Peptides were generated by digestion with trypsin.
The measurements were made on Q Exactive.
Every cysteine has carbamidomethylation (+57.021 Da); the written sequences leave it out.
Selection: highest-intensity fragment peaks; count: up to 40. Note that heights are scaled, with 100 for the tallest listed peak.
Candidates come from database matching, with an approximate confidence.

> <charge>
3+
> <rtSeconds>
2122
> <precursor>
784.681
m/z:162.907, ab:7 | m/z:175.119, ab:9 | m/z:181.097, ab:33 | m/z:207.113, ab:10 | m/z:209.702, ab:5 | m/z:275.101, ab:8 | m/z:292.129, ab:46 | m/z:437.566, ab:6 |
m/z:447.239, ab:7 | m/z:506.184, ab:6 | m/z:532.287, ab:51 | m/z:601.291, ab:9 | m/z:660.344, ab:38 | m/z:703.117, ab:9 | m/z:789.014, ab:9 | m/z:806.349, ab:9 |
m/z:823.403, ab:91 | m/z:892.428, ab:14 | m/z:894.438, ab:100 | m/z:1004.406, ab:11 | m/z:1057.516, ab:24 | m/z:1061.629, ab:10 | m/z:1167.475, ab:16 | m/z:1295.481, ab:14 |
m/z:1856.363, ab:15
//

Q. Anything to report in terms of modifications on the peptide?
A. The answer is no.

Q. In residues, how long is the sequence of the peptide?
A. Peptide length = 18 residues.

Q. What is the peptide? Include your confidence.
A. YQISREDCDQYAYQTQQR
Match confidence: high, 99%

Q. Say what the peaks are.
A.
- y1, 175.119
- y4, 532.287
- y5, 660.344
- y6, 823.403
- y7, 894.438
- y8, 1057.516
- b2, 292.129
- b7, 892.428
- b9, 1167.475
- b2-NH3, 275.101

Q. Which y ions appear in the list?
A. y1, y4, y5, y6, y7 and y8.